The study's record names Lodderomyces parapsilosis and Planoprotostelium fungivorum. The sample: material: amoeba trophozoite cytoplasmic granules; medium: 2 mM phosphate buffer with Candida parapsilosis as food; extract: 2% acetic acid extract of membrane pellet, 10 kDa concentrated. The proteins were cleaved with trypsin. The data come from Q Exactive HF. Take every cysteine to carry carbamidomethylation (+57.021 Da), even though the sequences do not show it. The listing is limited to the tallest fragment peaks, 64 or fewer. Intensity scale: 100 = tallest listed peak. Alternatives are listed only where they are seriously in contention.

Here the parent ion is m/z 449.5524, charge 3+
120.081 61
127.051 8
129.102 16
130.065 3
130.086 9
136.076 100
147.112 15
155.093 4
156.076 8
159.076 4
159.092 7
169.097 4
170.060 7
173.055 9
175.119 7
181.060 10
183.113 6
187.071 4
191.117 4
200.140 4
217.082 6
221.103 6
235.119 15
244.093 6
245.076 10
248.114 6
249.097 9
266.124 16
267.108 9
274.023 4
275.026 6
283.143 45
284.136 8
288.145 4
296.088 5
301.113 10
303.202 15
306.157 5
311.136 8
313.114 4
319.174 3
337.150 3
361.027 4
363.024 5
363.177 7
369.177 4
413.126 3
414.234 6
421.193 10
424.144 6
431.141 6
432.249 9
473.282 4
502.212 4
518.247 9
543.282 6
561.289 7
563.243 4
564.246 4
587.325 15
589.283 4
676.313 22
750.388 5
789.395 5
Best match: GDQVSALDEEGVK (prob. 99%)
Mass error: -0.6 ppm | Explained intensity: 20% | Protein: Ice nucleation protein (PROFUN_00189, A0A2P6P0Y4) | Location: 760-772 | Species: Planoprotostelium fungivorum | Observed mass: 1345.635 Da
Peak labels: 147.112: y(1); 303.202: y(3); 432.249: y(4); 561.289: y(5); 676.313: y(6); 789.395: y(7); 173.055: b(2); 301.113: b(3); 129.102: y(1)-H2O; 130.086: y(1)-NH3; 414.234: y(4)-H2O